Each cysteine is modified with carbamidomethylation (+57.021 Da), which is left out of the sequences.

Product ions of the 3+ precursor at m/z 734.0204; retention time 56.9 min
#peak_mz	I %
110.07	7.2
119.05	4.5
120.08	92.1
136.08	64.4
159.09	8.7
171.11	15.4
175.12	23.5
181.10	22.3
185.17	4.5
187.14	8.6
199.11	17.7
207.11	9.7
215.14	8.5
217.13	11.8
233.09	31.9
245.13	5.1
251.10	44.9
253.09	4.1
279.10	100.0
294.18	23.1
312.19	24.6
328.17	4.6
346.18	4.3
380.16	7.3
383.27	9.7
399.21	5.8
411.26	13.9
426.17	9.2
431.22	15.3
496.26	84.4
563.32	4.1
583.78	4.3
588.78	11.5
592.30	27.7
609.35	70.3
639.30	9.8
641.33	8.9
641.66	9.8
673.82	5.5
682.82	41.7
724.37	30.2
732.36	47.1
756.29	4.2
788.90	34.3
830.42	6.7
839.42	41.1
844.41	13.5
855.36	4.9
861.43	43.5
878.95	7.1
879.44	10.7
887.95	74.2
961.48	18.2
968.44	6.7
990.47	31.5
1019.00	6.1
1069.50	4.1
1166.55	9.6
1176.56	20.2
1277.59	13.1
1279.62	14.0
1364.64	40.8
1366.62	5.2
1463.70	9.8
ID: YDFPTLVSTWEHDLPSHR
Posterior probability: 0.99
Could also be: none
Calculated monoisotopic mass: 2199.0385 Da
Error: +0.4 ppm
Intensity explained: 90%
Cleavages seen: 16 of 17
From protein: Interferon-inducible GTPase 5 (IRGC, Q6NXR0)
Residues whose order the peaks leave open: S16-H17
Peak labels: Imm-H (110.07), Imm-F (120.08), Imm-Y (136.08), Imm-W (159.09), int. PT-CO (171.11), y1 (175.12), int. PT-H2O (181.10), int. TL-CO (187.14), int. PT (199.11), int. TL (215.14), int. FP-CO (217.13), int. FP (245.13), a2 (251.10), int. HD (253.09), b2 (279.10), int. PTL-H2O (294.18), int. PTL (312.19), int. FPT-H2O (328.17), int. FPT (346.18), y3 (399.21), int. PTLV (411.26), b3 (426.17), y7++ (431.22), y4 (496.26), y9++ (588.78), y15+++ (592.30), y5 (609.35), y10++ (639.30), y11-H2O++ (673.82), y11++ (682.82), y6 (724.37), y12++ (732.36), y13++ (788.90), y14-H2O++ (830.42), y14++ (839.42), y7-NH3 (844.41), y7 (861.43), y15-H2O++ (878.95), y15-NH3++ (879.44), y15++ (887.95), y16++ (961.48), y8 (990.47), y17++ (1019.00), y9 (1176.56), y10 (1277.59), y11 (1364.64), y12 (1463.70)

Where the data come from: The sample derives from Homo sapiens. Digestion protease: trypsin. These are HCD spectra.